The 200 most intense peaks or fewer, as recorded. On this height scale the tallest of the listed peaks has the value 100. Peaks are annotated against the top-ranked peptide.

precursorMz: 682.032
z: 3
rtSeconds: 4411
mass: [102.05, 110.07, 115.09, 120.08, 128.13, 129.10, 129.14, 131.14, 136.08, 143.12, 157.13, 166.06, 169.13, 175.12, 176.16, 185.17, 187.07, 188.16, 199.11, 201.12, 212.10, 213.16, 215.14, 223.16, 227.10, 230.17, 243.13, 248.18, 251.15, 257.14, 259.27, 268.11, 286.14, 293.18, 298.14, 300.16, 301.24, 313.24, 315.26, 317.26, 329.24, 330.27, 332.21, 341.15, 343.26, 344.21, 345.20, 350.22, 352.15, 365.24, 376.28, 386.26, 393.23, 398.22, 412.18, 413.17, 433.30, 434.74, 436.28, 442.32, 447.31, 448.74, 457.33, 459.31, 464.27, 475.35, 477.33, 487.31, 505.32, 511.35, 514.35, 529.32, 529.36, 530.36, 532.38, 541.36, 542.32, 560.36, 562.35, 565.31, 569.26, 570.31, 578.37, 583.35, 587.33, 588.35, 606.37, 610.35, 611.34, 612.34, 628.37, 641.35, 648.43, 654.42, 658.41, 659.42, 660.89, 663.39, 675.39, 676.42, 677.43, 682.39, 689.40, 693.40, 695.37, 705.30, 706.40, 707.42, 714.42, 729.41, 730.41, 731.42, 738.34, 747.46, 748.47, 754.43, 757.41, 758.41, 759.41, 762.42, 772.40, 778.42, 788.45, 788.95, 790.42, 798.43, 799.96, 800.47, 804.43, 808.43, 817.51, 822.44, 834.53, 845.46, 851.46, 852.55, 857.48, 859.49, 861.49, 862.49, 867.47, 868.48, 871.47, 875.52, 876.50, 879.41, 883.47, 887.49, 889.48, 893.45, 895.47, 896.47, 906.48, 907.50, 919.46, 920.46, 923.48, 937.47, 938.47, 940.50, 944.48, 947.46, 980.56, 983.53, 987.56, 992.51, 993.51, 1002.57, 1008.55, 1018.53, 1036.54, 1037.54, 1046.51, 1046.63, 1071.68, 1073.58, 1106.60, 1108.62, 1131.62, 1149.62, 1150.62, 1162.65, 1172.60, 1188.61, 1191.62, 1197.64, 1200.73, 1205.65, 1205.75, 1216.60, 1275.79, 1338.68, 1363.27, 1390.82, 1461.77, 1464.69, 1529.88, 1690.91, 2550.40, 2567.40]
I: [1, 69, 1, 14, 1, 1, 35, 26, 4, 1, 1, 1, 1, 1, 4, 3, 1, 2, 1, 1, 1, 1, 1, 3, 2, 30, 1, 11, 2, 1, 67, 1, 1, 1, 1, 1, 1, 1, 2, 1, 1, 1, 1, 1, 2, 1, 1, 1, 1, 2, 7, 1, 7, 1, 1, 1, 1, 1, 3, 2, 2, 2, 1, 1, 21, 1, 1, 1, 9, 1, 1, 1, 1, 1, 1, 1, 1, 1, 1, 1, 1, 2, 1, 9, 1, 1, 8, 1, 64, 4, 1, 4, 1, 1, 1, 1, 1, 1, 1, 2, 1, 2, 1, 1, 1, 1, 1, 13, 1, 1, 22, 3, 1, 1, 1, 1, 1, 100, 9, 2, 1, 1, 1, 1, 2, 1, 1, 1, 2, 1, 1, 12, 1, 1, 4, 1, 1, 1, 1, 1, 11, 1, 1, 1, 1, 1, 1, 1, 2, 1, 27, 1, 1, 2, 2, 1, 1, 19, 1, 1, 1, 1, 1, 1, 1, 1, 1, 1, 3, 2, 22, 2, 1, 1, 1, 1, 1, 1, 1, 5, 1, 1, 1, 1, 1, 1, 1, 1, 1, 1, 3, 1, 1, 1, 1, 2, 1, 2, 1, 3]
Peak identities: y2 at 505.32 | y3 at 606.37 | y4 at 707.42 | y5 at 822.44 | y6 at 937.47 | y7 at 1036.54 | y8 at 1149.62 | b1 at 393.23 | b2 at 464.27 | b3 at 611.34 | b4 at 758.41 | b5 at 895.47 | b6 at 1008.55 | y2-H2O at 487.31 | y3-H2O at 588.35 | y4-H2O at 689.40 | y5-H2O at 804.43 | y6-H2O at 919.46 | y7-H2O at 1018.53 | y8-H2O at 1131.62 | a1 at 365.24 | a2 at 436.28 | a3 at 583.35 | a4 at 730.41 | a5 at 867.47 | a6 at 980.56 | internal IV-CO at 185.17 | internal IV at 213.16 | internal HI-CO at 223.16 | internal HI at 251.15 | internal HIV at 350.22 | internal FHI at 398.22 | internal TK[TMT6plex] at 459.31 | internal TTK[TMT6plex] at 560.36 | internal DTTK[TMT6plex] at 675.39 | Imm-E at 102.05 | Imm-H at 110.07 | Imm-F at 120.08 | Imm-Y at 136.08 | intact tag at 230.17 | reporter at 128.13 | reporter at 129.14 | reporter at 131.14 | b3 isotope at 612.34 | a4 isotope at 731.42 | b4 isotope at 759.41 | a5 isotope at 868.48 | b5 isotope at 896.47 | y6-H2O isotope at 920.46 | y6 isotope at 938.47 | y7 isotope at 1037.54 | y8 isotope at 1150.62
What it could be: {"[TMT6plex]-YAFFHIVDDTTK[TMT6plex]E": 0.99}
Molecular formula: C90[13C]8H144N18[15N]2O27 | Calculated mass: 2043.0719 Da | Intensity explained: 73% | Bond coverage: 11 of 12 | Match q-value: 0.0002 | Protein: Uncharacterized protein YhbB (yhbB, O31589) | Position in protein: 299-311 | Protein's organism: Bacillus subtilis | Stretches of unproven order: K12-E13

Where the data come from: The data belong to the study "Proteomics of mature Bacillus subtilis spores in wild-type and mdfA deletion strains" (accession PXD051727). The sample material stems from Bacillus subtilis PY79. The proteins were cleaved with trypsin. The measurements were made on Orbitrap Fusion.